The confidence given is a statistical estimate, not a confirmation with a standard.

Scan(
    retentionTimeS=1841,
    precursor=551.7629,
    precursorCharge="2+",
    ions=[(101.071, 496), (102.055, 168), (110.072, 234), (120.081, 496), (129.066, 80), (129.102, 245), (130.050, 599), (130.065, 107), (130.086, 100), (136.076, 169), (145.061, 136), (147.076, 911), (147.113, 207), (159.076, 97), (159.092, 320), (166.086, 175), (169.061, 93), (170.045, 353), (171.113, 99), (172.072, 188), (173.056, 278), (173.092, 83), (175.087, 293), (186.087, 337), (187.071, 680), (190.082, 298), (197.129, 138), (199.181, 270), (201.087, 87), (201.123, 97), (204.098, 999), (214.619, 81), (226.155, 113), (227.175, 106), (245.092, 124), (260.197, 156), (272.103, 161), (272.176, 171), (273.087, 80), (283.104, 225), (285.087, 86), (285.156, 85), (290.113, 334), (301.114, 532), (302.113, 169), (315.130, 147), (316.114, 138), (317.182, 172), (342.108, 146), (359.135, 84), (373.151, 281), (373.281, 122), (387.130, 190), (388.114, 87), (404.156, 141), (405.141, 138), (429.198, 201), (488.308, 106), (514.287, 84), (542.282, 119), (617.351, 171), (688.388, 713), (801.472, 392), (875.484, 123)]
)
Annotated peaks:
y1 +Q	147.076
y2 +G	204.098
y3 +L	317.182
b2 +WD	302.113
b3 +A	373.151
y1-H2O	129.066
y1-NH3	130.050
y2-H2O	186.087
y2-NH3	187.071
y4-NH3	429.198
internal AVN	285.156
internal NAE	315.130
immonium Q	101.071
immonium E	102.055
immonium W	159.092
Peptide candidates:
  WDAVNAELGQ: 0.99
Mods: none
Formula: C48H71N13O17
Calculated mass: 1101.5091 Da
Mass error: +2.0 ppm
Precursor neutral mass: 1101.511 Da
Specificity: one end was not made by the enzyme
Order taken from the database: W1-D2, V4-E7

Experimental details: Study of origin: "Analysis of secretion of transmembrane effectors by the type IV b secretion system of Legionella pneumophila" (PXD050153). The sample was sourced from Legionella pneumophila. Proteolytic enzyme: trypsin. MS2 spectra: HCD, acquired on Q Exactive.